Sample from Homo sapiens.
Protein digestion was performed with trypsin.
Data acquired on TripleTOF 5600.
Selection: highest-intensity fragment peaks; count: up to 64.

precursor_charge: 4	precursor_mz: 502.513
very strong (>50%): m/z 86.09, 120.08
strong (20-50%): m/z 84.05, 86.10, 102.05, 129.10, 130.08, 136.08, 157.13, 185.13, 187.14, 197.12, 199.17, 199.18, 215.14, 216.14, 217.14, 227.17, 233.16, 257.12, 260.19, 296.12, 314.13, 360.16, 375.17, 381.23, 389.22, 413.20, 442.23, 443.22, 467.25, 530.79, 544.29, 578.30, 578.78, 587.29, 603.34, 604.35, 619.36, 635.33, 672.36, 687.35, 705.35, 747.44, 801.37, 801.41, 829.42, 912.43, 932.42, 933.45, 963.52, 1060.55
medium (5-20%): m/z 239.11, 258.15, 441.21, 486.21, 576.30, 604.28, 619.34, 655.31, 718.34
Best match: ALQQYTLEPSEKPFDLK - fairly high
Elemental formula: C92H143N21O29
Bonds covered: 7 of 16
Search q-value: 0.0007
Species: Homo sapiens
Observed mass: 2006.023 Da
Residues the ladder does not order: A1-L2, Q3-T6, L7-E8, S10-E11, P13-D15, L16-K17
Fragment matches:
m/z 86.09: imm(L/I)
m/z 120.08: imm(F)
m/z 801.41: b7-17
m/z 260.19: y2
m/z 530.79: y9^2+
m/z 587.29: b5-17
m/z 963.52: y8
m/z 136.08: imm(Y)
m/z 687.35: b6-18
m/z 747.44: y6
m/z 705.35: b6
m/z 130.08: y1-17
m/z 296.12: int. EPS-18
m/z 314.13: int. EPS
m/z 1060.55: y9
m/z 157.13: a2
m/z 185.13: b2
m/z 619.34: y5